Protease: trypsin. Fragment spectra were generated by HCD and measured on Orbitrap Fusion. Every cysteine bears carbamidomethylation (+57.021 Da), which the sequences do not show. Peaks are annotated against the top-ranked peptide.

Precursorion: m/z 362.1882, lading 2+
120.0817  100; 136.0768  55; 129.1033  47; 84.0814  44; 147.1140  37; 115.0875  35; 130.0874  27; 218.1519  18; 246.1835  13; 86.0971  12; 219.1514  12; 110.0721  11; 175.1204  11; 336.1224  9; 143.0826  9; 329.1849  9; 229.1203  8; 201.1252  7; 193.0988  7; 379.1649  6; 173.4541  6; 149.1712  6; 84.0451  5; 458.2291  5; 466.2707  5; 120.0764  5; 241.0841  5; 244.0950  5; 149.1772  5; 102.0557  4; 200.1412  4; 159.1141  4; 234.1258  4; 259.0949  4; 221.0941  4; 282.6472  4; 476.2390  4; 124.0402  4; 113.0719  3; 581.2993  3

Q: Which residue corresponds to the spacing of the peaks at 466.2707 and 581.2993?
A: It works out to 115.0286, which fits aspartate (D) (residue mass 115.0269).

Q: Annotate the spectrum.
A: 147.1140 y1 | 246.1835 y2 | 466.2707 y4 | 581.2993 y5 | 143.0826 b2 | 129.1033 y1-H2O | 130.0874 y1-NH3 | 115.0875 a2 | 244.0950 internal-ADG | 336.1224 internal-DGY | 84.0814 immonium K-NH3 | 136.0768 immonium Y

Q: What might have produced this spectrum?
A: AADGYVK
Match probability: 98%

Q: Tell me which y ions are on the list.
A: y1, y2, y4 and y5.

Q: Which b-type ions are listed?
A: b2.

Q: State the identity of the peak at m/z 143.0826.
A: The signal at m/z 143.0826 is annotated b2: the first 2 residues (AA), charge 1+.

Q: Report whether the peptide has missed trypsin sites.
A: The peptide contains none.